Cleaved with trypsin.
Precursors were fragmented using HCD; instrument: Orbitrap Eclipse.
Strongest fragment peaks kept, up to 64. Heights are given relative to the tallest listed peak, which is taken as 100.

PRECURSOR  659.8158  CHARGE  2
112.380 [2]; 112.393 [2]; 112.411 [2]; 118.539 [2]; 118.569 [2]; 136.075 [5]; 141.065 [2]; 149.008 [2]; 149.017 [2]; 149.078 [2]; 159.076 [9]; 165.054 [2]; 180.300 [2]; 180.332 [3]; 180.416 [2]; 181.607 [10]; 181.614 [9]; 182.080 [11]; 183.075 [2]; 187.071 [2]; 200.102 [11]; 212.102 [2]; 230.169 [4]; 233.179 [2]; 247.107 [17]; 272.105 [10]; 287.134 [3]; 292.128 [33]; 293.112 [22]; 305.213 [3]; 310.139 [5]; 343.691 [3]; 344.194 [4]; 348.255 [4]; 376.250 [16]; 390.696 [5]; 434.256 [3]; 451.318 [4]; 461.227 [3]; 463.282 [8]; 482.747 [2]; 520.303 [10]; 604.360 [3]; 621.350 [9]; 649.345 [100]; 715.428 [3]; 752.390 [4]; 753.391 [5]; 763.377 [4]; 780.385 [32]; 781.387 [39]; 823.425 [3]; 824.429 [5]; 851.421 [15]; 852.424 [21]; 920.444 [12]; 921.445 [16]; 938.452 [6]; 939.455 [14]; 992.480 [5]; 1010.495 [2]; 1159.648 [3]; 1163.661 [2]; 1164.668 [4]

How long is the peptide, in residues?
10 residues long.

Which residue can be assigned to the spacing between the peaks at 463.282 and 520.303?
The two peaks differ by 57.021; this matches glycine (G), residue mass 57.021.

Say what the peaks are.
182.080 (y1), 310.139 (y2), 376.250 (b1), 463.282 (b2), 520.303 (b3), 649.345 (b4), 780.385 (b5), 851.421 (b6), 938.452 (b7), 292.128 (y2-18), 293.112 (y2-17), 920.444 (b7-18), 348.255 (a1), 621.350 (a4), 752.390 (a5), 823.425 (a6), 141.065 (AS-18 internal), 159.076 (AS internal), 187.071 (GE internal), 200.102 (AQ internal), 287.134 (SAQ internal), 136.075 (Y immonium), 305.213 (whole tag)

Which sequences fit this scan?
- [+304.2071]-ASGEMASAQY (confidence 99%)